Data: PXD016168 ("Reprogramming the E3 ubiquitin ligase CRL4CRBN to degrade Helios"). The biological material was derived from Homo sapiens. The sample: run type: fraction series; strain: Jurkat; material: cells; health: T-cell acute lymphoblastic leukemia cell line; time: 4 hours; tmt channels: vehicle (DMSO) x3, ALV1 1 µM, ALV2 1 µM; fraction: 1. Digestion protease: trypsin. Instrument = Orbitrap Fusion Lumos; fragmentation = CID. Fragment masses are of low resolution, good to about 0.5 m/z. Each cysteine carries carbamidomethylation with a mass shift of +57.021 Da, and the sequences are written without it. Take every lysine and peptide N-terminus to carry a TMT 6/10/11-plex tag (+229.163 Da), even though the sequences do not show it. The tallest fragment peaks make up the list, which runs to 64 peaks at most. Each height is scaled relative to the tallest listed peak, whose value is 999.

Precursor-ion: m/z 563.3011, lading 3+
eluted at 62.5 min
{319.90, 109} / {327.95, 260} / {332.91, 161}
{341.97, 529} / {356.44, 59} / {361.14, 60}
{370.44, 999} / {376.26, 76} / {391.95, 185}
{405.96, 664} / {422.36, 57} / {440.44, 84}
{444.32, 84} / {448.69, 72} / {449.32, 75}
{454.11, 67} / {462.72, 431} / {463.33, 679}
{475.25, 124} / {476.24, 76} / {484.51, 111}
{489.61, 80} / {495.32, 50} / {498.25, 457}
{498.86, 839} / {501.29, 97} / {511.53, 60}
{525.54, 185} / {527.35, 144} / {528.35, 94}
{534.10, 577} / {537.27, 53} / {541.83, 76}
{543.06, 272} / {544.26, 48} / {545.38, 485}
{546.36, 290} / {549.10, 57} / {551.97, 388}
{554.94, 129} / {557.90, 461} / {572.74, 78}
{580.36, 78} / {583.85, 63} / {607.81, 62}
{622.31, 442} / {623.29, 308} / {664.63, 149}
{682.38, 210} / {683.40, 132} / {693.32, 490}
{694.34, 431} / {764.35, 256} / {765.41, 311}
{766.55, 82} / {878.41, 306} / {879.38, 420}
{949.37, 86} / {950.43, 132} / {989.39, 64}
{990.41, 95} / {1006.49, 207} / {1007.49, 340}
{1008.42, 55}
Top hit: TLTHGANAAFNWR
Probability correct: 0.99
Calculated mass: 1686.8793 Da | Mass error: +1.3 ppm | Share of listed intensity explained: 46% | Cleavages seen: 10 of 12 | Source protein: Ubiquitin-associated and SH3 domain-containing protein A (UBASH3A, P57075) | Position in protein: 643-655
Fragment matches:
b5^2+: 370.44
b6^2+: 405.96
b9^2+: 534.10
b4^2+: 341.97
y5: 693.32
b3: 545.38
b8^2+: 498.25
y4: 622.31
b7^2+: 462.72
y7: 878.41
y6: 764.35
b4: 682.38
y9: 1006.49
b11^2+: 664.63
b3-H2O: 527.35
y3: 475.25
y8: 949.37
b2: 444.32
y10^2+: 572.74
y2: 361.14